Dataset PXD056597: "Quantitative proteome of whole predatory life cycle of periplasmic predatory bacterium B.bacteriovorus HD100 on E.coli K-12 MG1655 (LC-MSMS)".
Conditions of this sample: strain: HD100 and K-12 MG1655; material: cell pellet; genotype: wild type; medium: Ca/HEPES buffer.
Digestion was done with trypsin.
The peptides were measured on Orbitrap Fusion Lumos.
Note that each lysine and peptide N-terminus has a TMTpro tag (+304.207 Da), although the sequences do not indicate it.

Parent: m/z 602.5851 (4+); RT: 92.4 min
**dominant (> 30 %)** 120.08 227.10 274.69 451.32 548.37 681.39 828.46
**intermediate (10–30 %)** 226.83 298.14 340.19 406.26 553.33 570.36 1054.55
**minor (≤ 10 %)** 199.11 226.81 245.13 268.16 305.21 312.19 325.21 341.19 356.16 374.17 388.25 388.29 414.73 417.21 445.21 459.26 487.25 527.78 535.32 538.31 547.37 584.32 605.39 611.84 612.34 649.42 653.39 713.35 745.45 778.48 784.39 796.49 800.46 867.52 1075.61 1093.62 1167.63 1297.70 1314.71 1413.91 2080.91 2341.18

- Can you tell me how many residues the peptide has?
  A total of 15 residues.

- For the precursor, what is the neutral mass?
  By the relation M = (m/z − 1.00728) × 4, M is 2406.311 Da.

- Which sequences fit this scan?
  TFQFPEIFPEAFTPK - firm

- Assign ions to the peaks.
  548.37 [y2], 681.39 [b3], 120.08 [F immonium], 227.10 [int PE], 828.46 [b4], 451.32 [y1], 274.69 [y2^2+], 553.33 [b2], 406.26 [b1], 298.14 [int PEA], 1054.55 [b6], 340.19 [int PEI], 374.17 [int FPE], 487.25 [int FPEI], 199.11 [int TP], 653.39 [a3], 1167.63 [b7], 445.21 [int FPEA], 649.42 [y3], 800.46 [a4], 538.31 [y7-H2O^2+], 1314.71 [b8], 417.21 [int AFTP], 305.21 [tag ion], 1093.62 [y7], 778.48 [y4-H2O], 535.32 [b2-H2O], 245.13 [int FP], 713.35 [int PEIFPE], 796.49 [y4], 325.21 [y3^2+], 1075.61 [y7-H2O], 612.34 [y8-H2O^2+ 13C], 611.84 [y8-H2O^2+], 867.52 [y5], 356.16 [int FPE-H2O]

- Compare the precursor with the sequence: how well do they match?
  By calculation the m/z is 602.5853, which means an error of -0.3 ppm.

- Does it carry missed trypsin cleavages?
  The peptide contains none.